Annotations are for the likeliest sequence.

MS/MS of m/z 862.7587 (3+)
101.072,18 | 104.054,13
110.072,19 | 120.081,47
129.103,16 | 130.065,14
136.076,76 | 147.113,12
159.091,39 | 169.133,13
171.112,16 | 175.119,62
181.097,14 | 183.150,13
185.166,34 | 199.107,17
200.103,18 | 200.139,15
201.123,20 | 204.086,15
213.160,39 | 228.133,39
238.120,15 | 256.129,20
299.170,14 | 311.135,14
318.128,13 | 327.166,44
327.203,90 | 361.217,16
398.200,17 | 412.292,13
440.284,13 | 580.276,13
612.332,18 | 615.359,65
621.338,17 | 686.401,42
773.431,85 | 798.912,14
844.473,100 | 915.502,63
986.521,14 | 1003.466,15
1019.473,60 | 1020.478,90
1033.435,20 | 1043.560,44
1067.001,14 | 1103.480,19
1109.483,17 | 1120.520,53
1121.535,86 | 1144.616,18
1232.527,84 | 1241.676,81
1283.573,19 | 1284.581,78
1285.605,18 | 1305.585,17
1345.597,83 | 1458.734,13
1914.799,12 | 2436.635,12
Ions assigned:
175.119 → y1+
615.359 → y5+
686.401 → y6+
773.431 → y7+
844.473 → y8+
915.502 → y9+
1043.560 → y11+
1144.616 → y12+
1241.676 → y13+
621.338 → y13++
200.103 → b2+
1103.480 → b10+
1232.527 → b11+
1345.597 → b12+
612.332 → y13-H2O++
1121.535 → y21-NH3++
311.135 → b4-NH3+
171.112 → internal PT-CO
181.097 → internal PT-H2O
199.107 → internal PT
238.120 → internal PTG-H2O
256.129 → internal PTG
327.166 → internal PTGA
398.200 → internal PTGAA
101.072 → imm. Q
104.054 → imm. M
110.072 → imm. H
136.076 → imm. Y
Best candidate: AQAGMYHC(cam)LAELPTGAAASAPVMLR 0.99
Theoretical neutral mass: 2585.2553 Da
Precursor error: -0.4 ppm
Share of listed intensity explained: 55%
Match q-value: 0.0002
Probable co-eluting peptide: VLNLYTPVNEFEER [z=2] - b2+ 213.160, b3+ 327.203, b4+ 440.284, y4+ 580.276, y8+ 1019.473, y9+ 1120.520

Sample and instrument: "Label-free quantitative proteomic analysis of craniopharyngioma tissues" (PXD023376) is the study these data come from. Sample from Homo sapiens. Recorded for this sample: material: tumor tissue; clinical group: papillary craniopharyngioma. Proteins were digested with trypsin. Run on Q Exactive Plus, fragmented with HCD.